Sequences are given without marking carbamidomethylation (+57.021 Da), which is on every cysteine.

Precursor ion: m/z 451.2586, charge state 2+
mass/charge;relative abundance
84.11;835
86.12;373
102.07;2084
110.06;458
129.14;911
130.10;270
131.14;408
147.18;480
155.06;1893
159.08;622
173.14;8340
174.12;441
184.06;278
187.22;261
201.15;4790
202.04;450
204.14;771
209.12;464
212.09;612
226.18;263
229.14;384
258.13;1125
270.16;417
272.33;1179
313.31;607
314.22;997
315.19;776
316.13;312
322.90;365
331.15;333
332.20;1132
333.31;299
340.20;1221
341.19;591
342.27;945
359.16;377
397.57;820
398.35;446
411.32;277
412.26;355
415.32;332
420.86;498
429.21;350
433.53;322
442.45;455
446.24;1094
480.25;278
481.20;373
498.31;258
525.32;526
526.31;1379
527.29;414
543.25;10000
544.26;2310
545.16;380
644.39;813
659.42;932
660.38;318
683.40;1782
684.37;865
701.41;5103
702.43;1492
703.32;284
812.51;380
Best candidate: VTGGPGTKGK [95%]
Chemical formula: C38H68N12O13
Monoisotopic mass: 900.5029 Da
Precursor error: -0.3 ppm
Peak annotations:
m/z 147.18: y1
m/z 204.14: y2
m/z 332.20: y3
m/z 644.39: y7
m/z 701.41: y8
m/z 201.15: b2
m/z 258.13: b3
m/z 412.26: b5
m/z 129.14: y1-H2O
m/z 187.22: y2-NH3
m/z 314.22: y3-H2O
m/z 415.32: y4-H2O
m/z 683.40: y8-H2O
m/z 342.27: y8-H2O++
m/z 173.14: a2
m/z 702.43: y8 M+1

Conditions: The sample derives from Homo sapiens. enzyme=trypsin. MS2 spectra: HCD, acquired on Orbitrap Eclipse. Fragments were measured at unit resolution, so match them within 0.5 m/z.